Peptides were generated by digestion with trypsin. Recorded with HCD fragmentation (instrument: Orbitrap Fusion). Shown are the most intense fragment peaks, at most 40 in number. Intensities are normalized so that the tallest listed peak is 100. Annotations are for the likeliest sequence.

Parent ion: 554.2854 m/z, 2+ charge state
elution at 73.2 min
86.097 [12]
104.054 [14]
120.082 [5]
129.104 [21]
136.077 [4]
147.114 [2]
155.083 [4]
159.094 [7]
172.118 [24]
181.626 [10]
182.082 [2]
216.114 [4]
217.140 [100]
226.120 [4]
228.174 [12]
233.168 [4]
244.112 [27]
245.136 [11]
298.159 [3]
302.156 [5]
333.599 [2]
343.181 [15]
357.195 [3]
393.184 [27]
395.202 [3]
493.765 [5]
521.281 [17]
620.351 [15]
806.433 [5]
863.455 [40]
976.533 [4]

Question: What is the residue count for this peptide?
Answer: 10 residues long.

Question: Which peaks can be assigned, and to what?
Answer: 182.082: y1 | 393.184: y4 | 521.281: y5 | 620.351: y6 | 806.433: y7 | 863.455: y8 | 976.533: y9 | 245.136: b2 | 302.156: b3 | 395.202: y7-NH3^2 | 217.140: a2 | 155.083: int PG | 228.174: int VK | 244.112: int GW | 343.181: int GWV | 357.195: int IGW | 86.097: Imm-L/I | 104.054: Imm-M | 136.077: Imm-Y | 159.094: Imm-W

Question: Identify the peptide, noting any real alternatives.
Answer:
1) MIGWVKPGGY: 99%

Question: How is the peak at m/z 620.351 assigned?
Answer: The ion at m/z 620.351 is y6, corresponding to the last 6 residues (VKPGGY), charge 1+.

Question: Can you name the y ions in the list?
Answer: y1, y4, y5, y6, y7, y8 and y9.

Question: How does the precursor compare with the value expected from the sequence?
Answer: With a calculated m/z of 554.2864, the error comes to -1.8 ppm.

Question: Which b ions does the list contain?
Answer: b2 and b3.